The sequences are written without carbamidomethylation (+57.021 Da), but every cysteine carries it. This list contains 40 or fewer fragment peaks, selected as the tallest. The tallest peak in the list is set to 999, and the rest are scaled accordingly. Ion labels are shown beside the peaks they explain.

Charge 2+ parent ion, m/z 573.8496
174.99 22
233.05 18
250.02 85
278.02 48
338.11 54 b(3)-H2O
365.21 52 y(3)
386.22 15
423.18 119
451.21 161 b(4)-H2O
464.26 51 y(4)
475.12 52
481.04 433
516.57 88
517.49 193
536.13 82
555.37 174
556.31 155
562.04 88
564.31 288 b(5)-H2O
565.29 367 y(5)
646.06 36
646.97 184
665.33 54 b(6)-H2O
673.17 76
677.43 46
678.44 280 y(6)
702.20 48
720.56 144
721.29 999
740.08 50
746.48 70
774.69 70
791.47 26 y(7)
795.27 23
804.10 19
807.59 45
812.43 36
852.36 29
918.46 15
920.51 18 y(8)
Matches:
1. EPEIITVTLK(+4.03): very high, 99%
PTMs: a SILAC label on K10
Elemental formula: C52H87[2H]4N11O17
Theoretical neutral mass: 1145.6845 Da
Mass error: +0.1 ppm
Share of listed intensity explained: 28%
Taxon: Homo sapiens
Order taken from the database: E1-P2, T8-K10

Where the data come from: Species: Homo sapiens. Conditions of this sample: strain: Flp-In T-REx 293; material: cells; time: 3 h induction. The protein sample was treated with trypsin for digestion. Instrument used: LTQ Orbitrap Elite. The fragment scans are low resolution (about ±0.5 m/z).